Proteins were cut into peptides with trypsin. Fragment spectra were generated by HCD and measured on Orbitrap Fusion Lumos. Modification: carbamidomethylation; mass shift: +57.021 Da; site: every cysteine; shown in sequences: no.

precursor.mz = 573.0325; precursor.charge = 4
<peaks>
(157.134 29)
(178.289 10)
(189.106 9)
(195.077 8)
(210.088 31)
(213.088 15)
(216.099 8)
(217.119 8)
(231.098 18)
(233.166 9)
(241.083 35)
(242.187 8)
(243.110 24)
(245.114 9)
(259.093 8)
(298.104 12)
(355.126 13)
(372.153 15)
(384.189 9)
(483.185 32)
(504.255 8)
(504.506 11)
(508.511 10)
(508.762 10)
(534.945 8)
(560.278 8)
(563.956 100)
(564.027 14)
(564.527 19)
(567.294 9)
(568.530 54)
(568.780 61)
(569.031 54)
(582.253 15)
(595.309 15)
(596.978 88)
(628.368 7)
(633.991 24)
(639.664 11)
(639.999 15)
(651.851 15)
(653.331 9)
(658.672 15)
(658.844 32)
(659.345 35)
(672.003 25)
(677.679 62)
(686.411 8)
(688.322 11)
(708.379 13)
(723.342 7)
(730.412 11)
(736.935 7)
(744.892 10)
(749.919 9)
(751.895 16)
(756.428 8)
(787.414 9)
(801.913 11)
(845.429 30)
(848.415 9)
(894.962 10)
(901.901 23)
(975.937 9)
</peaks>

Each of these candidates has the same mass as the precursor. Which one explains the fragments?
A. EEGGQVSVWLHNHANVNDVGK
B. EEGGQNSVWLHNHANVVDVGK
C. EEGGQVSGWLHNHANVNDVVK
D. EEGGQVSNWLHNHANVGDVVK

(D)
Matched b and y ion counts: 11 for A, 10 for B, 10 for C and 14 for D.

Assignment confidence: 0.99
Interpreted peaks:
231.098 a2
241.083 b2-H2O
243.110 internal-GGQ
259.093 b2
298.104 b3-H2O
355.126 b4-H2O
372.153 internal-EGGQ
483.185 b5-H2O
508.511 y19(4+)
508.762 y19(4+) iso1
534.945 y14(3+)
563.956 y15(3+)
568.530 parent-H2O(4+)
568.780 parent-NH3(4+)
569.031 parent-NH3(4+) iso1
582.253 b6-H2O
595.309 y11(2+)
596.978 y16(3+)
639.664 y17(3+)
639.999 y17(3+) iso1
651.851 y12(2+)
658.672 y18(3+)
677.679 y19(3+)
730.412 y7
744.892 y13(2+)
801.913 y14(2+)
845.429 y15(2+)
894.962 y16(2+)